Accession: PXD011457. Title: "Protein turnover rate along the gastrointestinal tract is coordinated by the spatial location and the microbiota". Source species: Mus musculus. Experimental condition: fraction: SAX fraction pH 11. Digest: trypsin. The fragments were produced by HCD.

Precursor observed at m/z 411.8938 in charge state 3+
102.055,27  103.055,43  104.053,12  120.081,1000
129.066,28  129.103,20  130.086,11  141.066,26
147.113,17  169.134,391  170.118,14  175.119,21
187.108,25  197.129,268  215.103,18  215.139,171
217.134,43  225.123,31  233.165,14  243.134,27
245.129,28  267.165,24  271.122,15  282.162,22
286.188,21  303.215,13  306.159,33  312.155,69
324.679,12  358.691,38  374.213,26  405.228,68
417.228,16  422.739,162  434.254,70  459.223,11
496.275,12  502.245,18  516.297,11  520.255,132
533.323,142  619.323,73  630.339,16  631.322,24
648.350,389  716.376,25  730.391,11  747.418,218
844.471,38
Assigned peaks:
147.11  y1
303.22  y2
434.25  y3
533.32  y4
267.17  y4²⁺
648.35  y5
324.68  y5²⁺
747.42  y6
374.21  y6²⁺
844.47  y7
422.74  y7²⁺
282.16  y7³⁺
496.28  y8²⁺
243.13  b2
129.10  y1-H2O
130.09  y1-NH3
286.19  y2-NH3
417.23  y3-NH3
516.30  y4-NH3
630.34  y5-H2O
631.32  y5-NH3
730.39  y6-NH3
225.12  b2-H2O
102.06  a1
215.14  a2
169.13  internal PV-CO
187.11  internal VD-CO
197.13  internal PV
215.10  internal VD
217.13  internal FP-CO
245.13  internal FP
312.16  internal PVD
459.22  internal FPVD
502.25  internal DVMR
104.05  imm M
120.08  imm F
Likeliest peptide: ELFPVDVMRK
Certainty: 99%
Mods: none
Mass error: +0.7 ppm
Explained intensity: 87%
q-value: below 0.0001
Protein: Isobutyryl-CoA dehydrogenase, mitochondrial (Acad8, Q9D7B6)